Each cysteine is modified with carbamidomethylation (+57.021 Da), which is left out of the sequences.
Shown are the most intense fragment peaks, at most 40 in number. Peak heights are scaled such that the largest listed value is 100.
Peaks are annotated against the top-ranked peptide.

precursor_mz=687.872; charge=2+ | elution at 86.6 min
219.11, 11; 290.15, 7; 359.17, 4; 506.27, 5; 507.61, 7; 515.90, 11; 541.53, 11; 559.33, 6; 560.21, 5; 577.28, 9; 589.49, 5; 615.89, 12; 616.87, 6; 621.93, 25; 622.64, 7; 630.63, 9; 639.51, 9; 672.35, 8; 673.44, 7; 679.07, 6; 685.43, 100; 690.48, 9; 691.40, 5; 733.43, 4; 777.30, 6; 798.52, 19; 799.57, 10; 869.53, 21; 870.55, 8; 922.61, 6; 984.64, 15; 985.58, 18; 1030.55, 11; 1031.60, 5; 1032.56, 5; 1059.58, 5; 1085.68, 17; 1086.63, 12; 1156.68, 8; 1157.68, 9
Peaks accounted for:
- 685.43: y6
- 798.52: y7 +I
- 869.53: y8 +A
- 984.64: y9 +D
- 1085.68: y10 +T
- 1156.68: y11 +A
- 219.11: b2 +FA
- 290.15: b3 +A
- 506.27: b5 +TD
- 577.28: b6 +A
- 690.48: b7 +I
- 559.33: b6-H2O
- 672.35: b7-H2O
- 1059.58: a11
- 679.07: prec-H2O²⁺
- 799.57: y7 iso1
- 870.55: y8 iso1
- 1086.63: y10 iso1
Proposed sequence: FAATDAIPSNVLR
Confidence: near certain
Calculated monoisotopic mass: 1373.7303 Da | Explained intensity: 60% | Source protein: M-phase phosphoprotein 8 (MPHOSPH8, Q99549) | Protein positions: 559-571 | Observed mass: 1373.729 Da | Cleavage: one end was not made by the enzyme

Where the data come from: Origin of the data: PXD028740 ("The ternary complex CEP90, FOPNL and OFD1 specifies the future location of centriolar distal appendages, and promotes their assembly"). Organism(s): Homo sapiens. enzyme=trypsin. The measurements used Orbitrap Fusion as the mass spectrometer and CID for fragmentation. Expect fragment mass errors of up to 0.5 m/z.